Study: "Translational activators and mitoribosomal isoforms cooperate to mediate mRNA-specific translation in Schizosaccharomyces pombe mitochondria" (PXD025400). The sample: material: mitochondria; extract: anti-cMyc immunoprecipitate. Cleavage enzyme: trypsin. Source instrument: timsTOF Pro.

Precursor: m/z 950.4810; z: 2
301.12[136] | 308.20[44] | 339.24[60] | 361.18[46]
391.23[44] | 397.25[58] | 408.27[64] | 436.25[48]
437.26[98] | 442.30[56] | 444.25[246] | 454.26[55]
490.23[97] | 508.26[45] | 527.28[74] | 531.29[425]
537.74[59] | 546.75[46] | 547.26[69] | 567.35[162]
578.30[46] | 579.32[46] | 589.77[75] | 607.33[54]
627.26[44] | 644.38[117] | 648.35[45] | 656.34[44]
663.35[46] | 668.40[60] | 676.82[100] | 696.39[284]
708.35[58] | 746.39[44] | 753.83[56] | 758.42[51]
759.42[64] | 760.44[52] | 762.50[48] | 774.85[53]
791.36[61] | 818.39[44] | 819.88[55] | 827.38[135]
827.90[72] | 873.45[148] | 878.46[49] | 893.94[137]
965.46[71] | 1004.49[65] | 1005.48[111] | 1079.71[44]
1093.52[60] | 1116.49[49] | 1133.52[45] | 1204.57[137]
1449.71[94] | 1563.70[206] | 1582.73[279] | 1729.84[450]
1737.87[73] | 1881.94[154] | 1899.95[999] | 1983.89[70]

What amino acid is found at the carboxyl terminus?
Arginine, symbol R.

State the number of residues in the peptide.
The peptide has 18 residues.

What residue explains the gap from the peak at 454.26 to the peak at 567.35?
Delta = 113.09; match: leucine or isoleucine (L/I) (residue mass 113.08).

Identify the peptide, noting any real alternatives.
* IGPVSLEAEMDNLSPATR - 99%

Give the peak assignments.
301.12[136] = ? | 308.20[44] = ? | 339.24[60] = ? | 361.18[46] = ?
391.23[44] = ? | 397.25[58] = int(PVSL) | 408.27[64] = ? | 436.25[48] = b5-H2O
437.26[98] = ? | 442.30[56] = ? | 444.25[246] = y4 | 454.26[55] = b5
490.23[97] = ? | 508.26[45] = ? | 527.28[74] = ? | 531.29[425] = y5
537.74[59] = ? | 546.75[46] = ? | 547.26[69] = ? | 567.35[162] = b6
578.30[46] = ? | 579.32[46] = ? | 589.77[75] = ? | 607.33[54] = ?
627.26[44] = ? | 644.38[117] = y6 | 648.35[45] = ? | 656.34[44] = ?
663.35[46] = ? | 668.40[60] = a7 | 676.82[100] = ? | 696.39[284] = b7
708.35[58] = ? | 746.39[44] = ? | 753.83[56] = ? | 758.42[51] = y7
759.42[64] = ? | 760.44[52] = ? | 762.50[48] = ? | 774.85[53] = ?
791.36[61] = ? | 818.39[44] = ? | 819.88[55] = ? | 827.38[135] = ?
827.90[72] = ? | 873.45[148] = y8 | 878.46[49] = b9-H2O | 893.94[137] = y17++
965.46[71] = ? | 1004.49[65] = y9 | 1005.48[111] = ? | 1079.71[44] = ?
1093.52[60] = ? | 1116.49[49] = y10-NH3 | 1133.52[45] = y10 | 1204.57[137] = y11
1449.71[94] = ? | 1563.70[206] = ? | 1582.73[279] = ? | 1729.84[450] = y16
1737.87[73] = ? | 1881.94[154] = ? | 1899.95[999] = prec | 1983.89[70] = ?

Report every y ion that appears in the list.
y4, y5, y6, y7, y8, y9, y10, y11, y16 and y17.

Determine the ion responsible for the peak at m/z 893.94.
The peak at m/z 893.94 is assigned to y17++, which represents the last 17 residues (GPVSLEAEMDNLSPATR), charge 2+.

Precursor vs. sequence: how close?
A theoretical m/z of 950.4777 puts the error at +3.5 ppm.